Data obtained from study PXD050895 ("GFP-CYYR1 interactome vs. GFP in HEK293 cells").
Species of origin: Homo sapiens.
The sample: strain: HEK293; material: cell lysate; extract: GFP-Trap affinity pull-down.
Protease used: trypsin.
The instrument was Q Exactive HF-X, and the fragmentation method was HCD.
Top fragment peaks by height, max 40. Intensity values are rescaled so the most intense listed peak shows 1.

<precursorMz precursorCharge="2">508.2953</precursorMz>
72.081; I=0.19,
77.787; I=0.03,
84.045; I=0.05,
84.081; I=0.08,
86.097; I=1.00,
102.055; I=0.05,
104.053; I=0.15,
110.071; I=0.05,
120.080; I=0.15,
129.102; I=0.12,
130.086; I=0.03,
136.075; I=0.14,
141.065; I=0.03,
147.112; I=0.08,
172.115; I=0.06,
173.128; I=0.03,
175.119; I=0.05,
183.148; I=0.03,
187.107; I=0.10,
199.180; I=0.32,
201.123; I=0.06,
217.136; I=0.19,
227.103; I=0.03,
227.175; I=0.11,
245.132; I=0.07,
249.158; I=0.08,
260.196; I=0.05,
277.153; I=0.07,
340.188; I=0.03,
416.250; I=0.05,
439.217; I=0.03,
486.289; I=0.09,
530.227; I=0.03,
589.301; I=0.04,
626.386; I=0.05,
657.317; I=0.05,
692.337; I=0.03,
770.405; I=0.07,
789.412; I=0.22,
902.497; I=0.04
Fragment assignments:
147.112,y1 +K
260.196,y2 +I
486.289,y4 +PE
589.301,y5 +C
789.412,y7 +SL
902.497,y8 +L
227.175,b2 +IL
129.102,y1-18
130.086,y1-17
199.180,a2
173.128,int. LS-28
201.123,int. LS
227.103,int. PE
340.188,int. PEI
84.045,E-18 immonium
84.081,K-17 immonium
86.097,L/I immonium
102.055,E immonium
Peptide call: ILSLCPEIK (prob. 99%)
Modified residues: none; Theoretical neutral mass: 1014.5784 Da; Precursor mass error: -2.3 ppm; Explained intensity: 59%; Bond coverage: 6 of 8; Protein match: Pyridoxal phosphate homeostasis protein (PLPBP, O94903); Taxon: Homo sapiens; Residues the ladder does not order: S3-L4, P6-E7